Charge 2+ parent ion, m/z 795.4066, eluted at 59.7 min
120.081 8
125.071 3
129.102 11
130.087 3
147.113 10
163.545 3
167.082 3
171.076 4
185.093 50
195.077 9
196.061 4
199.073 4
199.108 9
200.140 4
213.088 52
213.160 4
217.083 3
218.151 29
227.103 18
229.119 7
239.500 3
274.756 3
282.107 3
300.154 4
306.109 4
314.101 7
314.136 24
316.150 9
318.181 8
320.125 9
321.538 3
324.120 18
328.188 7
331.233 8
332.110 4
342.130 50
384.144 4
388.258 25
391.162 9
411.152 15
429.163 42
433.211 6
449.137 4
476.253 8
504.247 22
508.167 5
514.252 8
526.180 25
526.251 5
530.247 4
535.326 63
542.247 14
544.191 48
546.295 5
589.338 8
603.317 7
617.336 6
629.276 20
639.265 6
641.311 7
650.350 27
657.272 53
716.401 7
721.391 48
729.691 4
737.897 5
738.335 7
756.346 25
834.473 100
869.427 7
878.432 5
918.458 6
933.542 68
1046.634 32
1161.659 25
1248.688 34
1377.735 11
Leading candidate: DPESDLVLADFGIAK [99%]
Formula: C71H112N16O25
Monoisotopic mass: 1588.7985 Da
Protein: calcium/calmodulin-dependent protein kinase (FUG_LOCUS477335, A0A4E9EI19)
Location: 154-168
Protein's organism: Gibberella zeae
Observed mass: 1588.799 Da
Annotated peaks: 120.08: Imm-F, 129.10: y1-H2O, 130.09: y1-NH3, 147.11: y1, 185.09: a2, 195.08: b2-H2O, 199.07: int(ES-H2O), 199.11: int(PE-CO), 200.14: y2-H2O, 213.09: b2, 213.16: int(LV), 217.08: int(ES), 218.15: y2, 227.10: int(PE), 229.12: int(DL), 300.15: int(LAD), 314.10: int(ESD-H2O), 314.14: a3, 316.15: int(SDL), 318.18: int(FGI), 320.13: int(DFG), 324.12: b3-H2O, 328.19: int(DLV), 331.23: y3, 332.11: int(ESD), 342.13: b3, 388.26: y4, 391.16: int(ADFG), 411.15: b4-H2O, 429.16: b4, 433.21: int(DFGI), 526.18: b5-H2O, 535.33: y5, 542.25: int(PESDL), 544.19: b5, 629.28: a6, 639.27: b6-H2O, 650.35: y6, 657.27: b6, 721.39: y7, 737.90: y14²⁺, 738.34: b7-H2O, 756.35: b7, 834.47: y8, 869.43: b8, 933.54: y9, 1046.63: y10, 1161.66: y11, 1248.69: y12, 1377.74: y13

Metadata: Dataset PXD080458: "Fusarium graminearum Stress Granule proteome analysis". Origin (species): Fusarium graminearum. Recorded for this sample: extract: stress granule-enriched fraction. The proteins had been digested by trypsin. The experiment used Q Exactive as its mass spectrometer.